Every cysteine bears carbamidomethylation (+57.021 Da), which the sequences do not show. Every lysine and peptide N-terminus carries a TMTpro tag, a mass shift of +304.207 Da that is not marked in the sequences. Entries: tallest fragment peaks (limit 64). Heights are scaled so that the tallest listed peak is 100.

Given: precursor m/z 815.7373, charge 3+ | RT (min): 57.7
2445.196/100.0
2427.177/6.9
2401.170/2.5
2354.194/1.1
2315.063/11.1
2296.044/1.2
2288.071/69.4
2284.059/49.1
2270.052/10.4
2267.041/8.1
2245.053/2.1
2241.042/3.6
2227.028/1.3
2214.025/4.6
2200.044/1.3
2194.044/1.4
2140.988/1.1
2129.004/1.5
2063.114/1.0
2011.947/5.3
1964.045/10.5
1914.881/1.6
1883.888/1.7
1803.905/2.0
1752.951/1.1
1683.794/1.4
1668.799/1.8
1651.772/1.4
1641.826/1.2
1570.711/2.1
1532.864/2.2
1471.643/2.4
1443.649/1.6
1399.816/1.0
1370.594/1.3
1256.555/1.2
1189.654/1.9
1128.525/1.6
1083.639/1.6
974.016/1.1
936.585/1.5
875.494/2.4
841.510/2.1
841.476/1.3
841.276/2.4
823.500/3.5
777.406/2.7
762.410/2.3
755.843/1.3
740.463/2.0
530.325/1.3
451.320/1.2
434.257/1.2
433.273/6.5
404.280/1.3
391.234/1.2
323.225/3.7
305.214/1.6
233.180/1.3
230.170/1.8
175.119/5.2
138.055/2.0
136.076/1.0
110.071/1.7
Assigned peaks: 175.12 [y1 +R], 762.41 [y8], 875.49 [y9 +L], 1189.65 [y12 +NTV], 1668.80 [y16], 1883.89 [y18 +SQ], 2011.95 [y19 +Q], 434.26 [b1 +E], 777.41 [b4 +QSQ], 1256.56 [b8], 1370.59 [b9 +N], 1471.64 [b10 +T], 1570.71 [b11 +V], 1683.79 [b12 +L], 1914.88 [b15 +SSG], 2129.00 [b17 +LT], 2200.04 [b18 +A], 1651.77 [y16-17], 1443.65 [a10], 2445.20 [parent], 305.21 [cleaved tag]
Likeliest peptide: EQSQPCAENTVLSSGLTAAR, carrying a sodium ion in place of a proton (+21.982 Da) at an undetermined site (confidence 0.40)
Precursor neutral mass: 2444.190 Da

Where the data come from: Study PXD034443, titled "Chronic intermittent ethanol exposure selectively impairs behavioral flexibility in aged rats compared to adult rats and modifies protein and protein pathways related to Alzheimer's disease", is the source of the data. Source species: Rattus norvegicus. Recorded for this sample: material: hippocampus; time: aged (70 weeks old at start); tmt mix: ethanol gavage and water gavage rats; fraction: 16. Peptides were generated by digestion with trypsin. Note that the instrument was Q Exactive HF.